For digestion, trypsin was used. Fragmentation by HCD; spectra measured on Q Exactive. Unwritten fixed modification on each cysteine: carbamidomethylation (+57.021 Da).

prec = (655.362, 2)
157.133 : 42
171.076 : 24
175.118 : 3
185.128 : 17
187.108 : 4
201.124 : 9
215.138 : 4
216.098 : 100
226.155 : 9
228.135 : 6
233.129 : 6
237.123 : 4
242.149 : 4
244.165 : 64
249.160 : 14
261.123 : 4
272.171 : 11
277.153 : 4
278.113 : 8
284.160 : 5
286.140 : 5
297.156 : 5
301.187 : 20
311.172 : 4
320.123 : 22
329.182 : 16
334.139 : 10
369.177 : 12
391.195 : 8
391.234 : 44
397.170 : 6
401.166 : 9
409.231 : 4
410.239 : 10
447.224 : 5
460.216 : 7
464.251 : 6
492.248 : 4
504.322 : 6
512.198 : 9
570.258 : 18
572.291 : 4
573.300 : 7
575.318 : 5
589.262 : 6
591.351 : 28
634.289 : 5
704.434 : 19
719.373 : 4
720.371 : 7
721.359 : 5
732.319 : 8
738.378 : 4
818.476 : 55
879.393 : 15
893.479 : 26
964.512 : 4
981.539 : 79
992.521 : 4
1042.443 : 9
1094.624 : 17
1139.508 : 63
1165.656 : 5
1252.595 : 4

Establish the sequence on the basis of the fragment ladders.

The neutral mass of the precursor (m/z 655.362, 2+) is 1308.709 Da.

The y ions, taken from the C-terminus, build up from water plus a proton (19.018):
y2 244.165: +225.147 = possibly K + P
y3 391.234: +147.069 = F
y4 504.322: +113.088 = L/I
y5 591.351: +87.029 = S
y6 704.434: +113.083 = L/I
y7 818.476: +114.042 = N
y8 981.539: +163.063 = Y
y9 1094.624: +113.085 = L/I
y10 1165.656: +71.032 = A
Taking the last y ion from MH+ leaves 144.06 = possibly G + S

b ladder as read from the N-terminus, with a proton (1.007) as the base:
b? 216.098: +215.091 = possibly N + T, or Q + S
b? 329.182: +113.084 = L/I
b? 492.248: +163.066 = Y
b? 719.373: +227.125 = possibly A + R, or L/I + N, or Q + V

Sequence with mass gaps: [144.06 Da]ALYNLSLF[225.147 Da]. L = Leu or Ile.

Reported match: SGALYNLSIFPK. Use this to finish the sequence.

144.06: SG, 144.053 by calculation
225.147: PK, 225.148 by calculation
The peptide's calculated mass is 1308.708 Da.

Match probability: 0.99
Identified fragments: 157.133 -> int. AL-28 | 185.128 -> int. AL | 201.124 -> int. LS | 216.098 -> b3 | 226.155 -> y2-18 | 228.135 -> int. NL | 242.149 -> int. GAL | 244.165 -> y2 | 249.160 -> int. LY-28 | 277.153 -> int. LY | 278.113 -> int. YN | 301.187 -> a4 | 311.172 -> b4-18 | 329.182 -> b4 | 391.195 -> int. LYN | 391.234 -> y3 | 464.251 -> a5 | 492.248 -> b5 | 504.322 -> y4 | 589.262 -> b6-17 | 591.351 -> y5 | 704.434 -> y6 | 719.373 -> b7 | 818.476 -> y7 | 964.512 -> y8-17 | 981.539 -> y8 | 1094.624 -> y9 | 1165.656 -> y10